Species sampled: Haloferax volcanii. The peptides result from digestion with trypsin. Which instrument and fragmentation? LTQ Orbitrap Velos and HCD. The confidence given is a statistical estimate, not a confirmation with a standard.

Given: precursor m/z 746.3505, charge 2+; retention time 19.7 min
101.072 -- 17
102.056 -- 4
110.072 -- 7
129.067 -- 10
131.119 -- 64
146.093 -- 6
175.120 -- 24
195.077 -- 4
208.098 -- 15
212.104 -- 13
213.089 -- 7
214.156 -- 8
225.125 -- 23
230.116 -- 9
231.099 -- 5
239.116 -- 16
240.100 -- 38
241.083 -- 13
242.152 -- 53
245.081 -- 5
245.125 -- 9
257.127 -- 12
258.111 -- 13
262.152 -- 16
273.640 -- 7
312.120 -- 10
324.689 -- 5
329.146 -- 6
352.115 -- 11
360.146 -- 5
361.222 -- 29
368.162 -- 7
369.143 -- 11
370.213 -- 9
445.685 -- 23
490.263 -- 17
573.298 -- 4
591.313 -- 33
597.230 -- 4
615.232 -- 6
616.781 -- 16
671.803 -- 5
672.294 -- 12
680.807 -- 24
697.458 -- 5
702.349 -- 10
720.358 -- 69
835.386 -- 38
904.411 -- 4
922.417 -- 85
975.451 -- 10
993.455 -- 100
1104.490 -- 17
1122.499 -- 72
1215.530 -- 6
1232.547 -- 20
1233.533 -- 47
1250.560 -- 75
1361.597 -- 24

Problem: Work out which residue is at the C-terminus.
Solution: That is arginine (R).

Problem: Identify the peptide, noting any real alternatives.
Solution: {"IQQEASDETEVSR": "99%"}

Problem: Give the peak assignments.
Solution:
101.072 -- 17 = imm Q
102.056 -- 4 = imm E
110.072 -- 7 = unknown
129.067 -- 10 = unknown
131.119 -- 64 = unknown
146.093 -- 6 = unknown
175.120 -- 24 = y1
195.077 -- 4 = unknown
208.098 -- 15 = unknown
212.104 -- 13 = unknown
213.089 -- 7 = int ET-H2O
214.156 -- 8 = a2
225.125 -- 23 = b2-NH3
230.116 -- 9 = int QE-CO
231.099 -- 5 = int ET
239.116 -- 16 = unknown
240.100 -- 38 = int QE-H2O
241.083 -- 13 = unknown
242.152 -- 53 = b2
245.081 -- 5 = unknown
245.125 -- 9 = y2-NH3
257.127 -- 12 = int QQ
258.111 -- 13 = int QE
262.152 -- 16 = y2
273.640 -- 7 = unknown
312.120 -- 10 = unknown
324.689 -- 5 = unknown
329.146 -- 6 = int QEA
352.115 -- 11 = unknown
360.146 -- 5 = int ETE
361.222 -- 29 = y3
368.162 -- 7 = unknown
369.143 -- 11 = unknown
370.213 -- 9 = b3
445.685 -- 23 = unknown
490.263 -- 17 = y4
573.298 -- 4 = y5-H2O
591.313 -- 33 = y5
597.230 -- 4 = unknown
615.232 -- 6 = unknown
616.781 -- 16 = y11-H2O++
671.803 -- 5 = unknown
672.294 -- 12 = unknown
680.807 -- 24 = y12-H2O++
697.458 -- 5 = unknown
702.349 -- 10 = y6-H2O
720.358 -- 69 = y6
835.386 -- 38 = y7
904.411 -- 4 = y8-H2O
922.417 -- 85 = y8
975.451 -- 10 = y9-H2O
993.455 -- 100 = y9
1104.490 -- 17 = y10-H2O
1122.499 -- 72 = y10
1215.530 -- 6 = unknown
1232.547 -- 20 = y11-H2O
1233.533 -- 47 = y11-NH3
1250.560 -- 75 = y11
1361.597 -- 24 = y12-NH3

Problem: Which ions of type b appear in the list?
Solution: b2 and b3.

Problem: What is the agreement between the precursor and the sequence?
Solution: A theoretical m/z of 746.3497 puts the error at +1.0 ppm.

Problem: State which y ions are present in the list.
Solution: y1, y2, y3, y4, y5, y6, y7, y8, y9, y10 and y11.

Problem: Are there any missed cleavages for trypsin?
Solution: No, none.